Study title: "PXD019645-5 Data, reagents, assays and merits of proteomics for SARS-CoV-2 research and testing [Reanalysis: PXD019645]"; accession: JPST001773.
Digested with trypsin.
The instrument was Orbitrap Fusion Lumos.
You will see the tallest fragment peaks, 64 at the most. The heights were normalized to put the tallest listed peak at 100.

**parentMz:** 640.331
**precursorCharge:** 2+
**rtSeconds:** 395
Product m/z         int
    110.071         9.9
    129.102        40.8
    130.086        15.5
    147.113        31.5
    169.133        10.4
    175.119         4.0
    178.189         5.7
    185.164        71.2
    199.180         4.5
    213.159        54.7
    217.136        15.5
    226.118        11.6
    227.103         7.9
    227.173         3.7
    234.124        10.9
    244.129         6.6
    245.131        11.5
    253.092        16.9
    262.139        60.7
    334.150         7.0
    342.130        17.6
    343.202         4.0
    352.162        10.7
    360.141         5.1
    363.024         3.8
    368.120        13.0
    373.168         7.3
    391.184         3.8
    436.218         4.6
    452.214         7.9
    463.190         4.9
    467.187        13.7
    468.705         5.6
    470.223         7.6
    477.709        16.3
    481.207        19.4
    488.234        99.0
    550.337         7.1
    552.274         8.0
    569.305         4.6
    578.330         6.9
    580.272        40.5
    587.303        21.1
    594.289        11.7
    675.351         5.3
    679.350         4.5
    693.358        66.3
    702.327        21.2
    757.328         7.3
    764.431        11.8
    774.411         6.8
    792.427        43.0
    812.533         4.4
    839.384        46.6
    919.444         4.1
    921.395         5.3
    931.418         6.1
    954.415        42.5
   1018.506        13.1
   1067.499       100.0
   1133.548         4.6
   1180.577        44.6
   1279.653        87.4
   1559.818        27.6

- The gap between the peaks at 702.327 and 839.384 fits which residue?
  The two peaks differ by 137.057; this matches histidine (H), residue mass 137.059.

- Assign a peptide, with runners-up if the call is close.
  VLLDHDVPEDK
Confidence in the match: firm, 99%
Could also be: none close

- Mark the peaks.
  y1 at 147.113, y2 at 262.139, y3 at 391.184, y4 at 488.234, y5 at 587.303, y6 at 702.327, y7 at 839.384, y8 at 954.415, y8²⁺ at 477.709, y9 at 1067.499, y10 at 1180.577, b2 at 213.159, b5 at 578.330, b6 at 693.358, b7 at 792.427, b9 at 1018.506, b10 at 1133.548, y1-H2O at 129.102, y1-NH3 at 130.086, y2-H2O at 244.129, y3-H2O at 373.168, y4-H2O at 470.223, y8-H2O²⁺ at 468.705, b6-H2O at 675.351, b7-H2O at 774.411, a2 at 185.164, a5 at 550.337, a7 at 764.431, precursor at 1279.653, int. LL-CO at 199.180, int. PE at 227.103, int. LL at 227.173, int. DH at 253.092, int. PED at 342.130, int. HDV at 352.162, int. DHD at 368.120, int. DHDV at 467.187, int. LDHD at 481.207, imm. H at 110.071

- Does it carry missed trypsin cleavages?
  None were missed.

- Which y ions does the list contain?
  y1, y2, y3, y4, y5, y6, y7, y8, y9 and y10.

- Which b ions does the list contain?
  b2, b5, b6, b7, b9 and b10.